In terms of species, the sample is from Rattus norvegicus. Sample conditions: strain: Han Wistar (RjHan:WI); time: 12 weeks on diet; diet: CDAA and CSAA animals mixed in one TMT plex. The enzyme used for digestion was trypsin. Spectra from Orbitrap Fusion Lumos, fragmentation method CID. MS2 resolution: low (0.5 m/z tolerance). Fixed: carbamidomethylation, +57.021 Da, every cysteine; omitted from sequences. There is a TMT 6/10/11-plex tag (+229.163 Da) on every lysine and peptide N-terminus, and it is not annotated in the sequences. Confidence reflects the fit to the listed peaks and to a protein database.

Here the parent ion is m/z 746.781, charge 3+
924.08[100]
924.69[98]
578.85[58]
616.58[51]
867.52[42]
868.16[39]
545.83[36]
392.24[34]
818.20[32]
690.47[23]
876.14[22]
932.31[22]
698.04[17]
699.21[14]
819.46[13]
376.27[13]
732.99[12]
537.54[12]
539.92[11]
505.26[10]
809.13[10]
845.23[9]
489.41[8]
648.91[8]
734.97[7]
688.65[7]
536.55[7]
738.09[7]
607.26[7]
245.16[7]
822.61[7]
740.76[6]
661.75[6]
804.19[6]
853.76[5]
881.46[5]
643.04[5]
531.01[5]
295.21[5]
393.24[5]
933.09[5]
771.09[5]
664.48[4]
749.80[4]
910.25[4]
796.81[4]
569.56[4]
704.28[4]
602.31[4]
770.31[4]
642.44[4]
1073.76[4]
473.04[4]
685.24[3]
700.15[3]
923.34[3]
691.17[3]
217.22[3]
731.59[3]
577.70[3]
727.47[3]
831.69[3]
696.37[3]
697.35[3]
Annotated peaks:
| m/z | ion |
|---|---|
| 295.21 | y2 |
| 392.24 | y3 |
| 393.24 | y3 13C |
| 505.26 | y4 |
| 537.54 | b5^2 |
| 545.83 | b10^3 |
| 578.85 | b11^3 |
| 616.58 | b12^3 |
| 642.44 | b7^2 |
| 698.04 | b14^3 |
| 809.13 | b10-H2O^2 |
| 818.20 | b10^2 |
| 831.69 | b3 |
| 867.52 | b11^2 |
| 924.08 | b12^2 |
| 1073.76 | b5 |
Matches:
* KFPLEPLITHVLPFE, probability 99%
Modified residues: only the fixed ones
Explained intensity: 48%
Bonds covered: 8 of 14
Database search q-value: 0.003
Measured neutral mass: 2237.321 Da
Cleavage: one end was not made by the enzyme
Order taken from the database: K1-P3, L4-E5, P6-L7, I8-H10